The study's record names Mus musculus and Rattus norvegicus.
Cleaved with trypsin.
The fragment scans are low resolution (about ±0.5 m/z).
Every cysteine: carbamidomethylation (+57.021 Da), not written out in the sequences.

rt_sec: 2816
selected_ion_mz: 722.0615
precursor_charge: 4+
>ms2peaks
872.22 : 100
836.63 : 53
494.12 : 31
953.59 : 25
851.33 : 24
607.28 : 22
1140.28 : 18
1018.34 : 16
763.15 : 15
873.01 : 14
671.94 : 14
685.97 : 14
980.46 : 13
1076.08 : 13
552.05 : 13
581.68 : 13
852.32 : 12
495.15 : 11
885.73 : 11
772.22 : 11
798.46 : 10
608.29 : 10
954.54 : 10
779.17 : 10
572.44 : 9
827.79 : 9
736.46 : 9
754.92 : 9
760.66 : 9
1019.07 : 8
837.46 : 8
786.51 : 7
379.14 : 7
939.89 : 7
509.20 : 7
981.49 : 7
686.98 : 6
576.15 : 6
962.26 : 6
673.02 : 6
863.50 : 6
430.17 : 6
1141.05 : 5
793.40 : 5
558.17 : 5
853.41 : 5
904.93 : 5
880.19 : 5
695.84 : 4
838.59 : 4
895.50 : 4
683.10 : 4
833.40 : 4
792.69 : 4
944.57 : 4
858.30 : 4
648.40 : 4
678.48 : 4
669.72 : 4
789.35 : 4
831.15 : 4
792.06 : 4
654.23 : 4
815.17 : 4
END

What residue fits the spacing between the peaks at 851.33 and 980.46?
Delta = 129.13; match: glutamate (E) (residue mass 129.04).

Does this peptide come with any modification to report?
Affirmative: oxidation on M23.

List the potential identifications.
FSHSSNNPRDDIATEAYEDELDM[+15.9949]GR
Assignment confidence: high
Competing matches: none

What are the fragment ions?
379.14 y3
494.12 y4
495.15 y4 isotope
607.28 y5
608.29 y5 isotope
685.97 b12 2+
736.46 y6
760.66 b20 3+
772.22 b14 2+
836.63 b15 2+ or b22 3+
851.33 y7
852.32 y7 isotope
872.22 b16 2+ or y15 2+
885.73 b23 3+
953.59 b17 2+
980.46 y8
981.49 y8 isotope
1018.34 b18 2+
1140.28 b20 2+

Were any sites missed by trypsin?
No cut occurred after R9, so the count is 1.

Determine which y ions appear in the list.
y3, y4, y5, y6, y7 and y8.

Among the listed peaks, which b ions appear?
b12, b14, b17, b18, b20 and b23.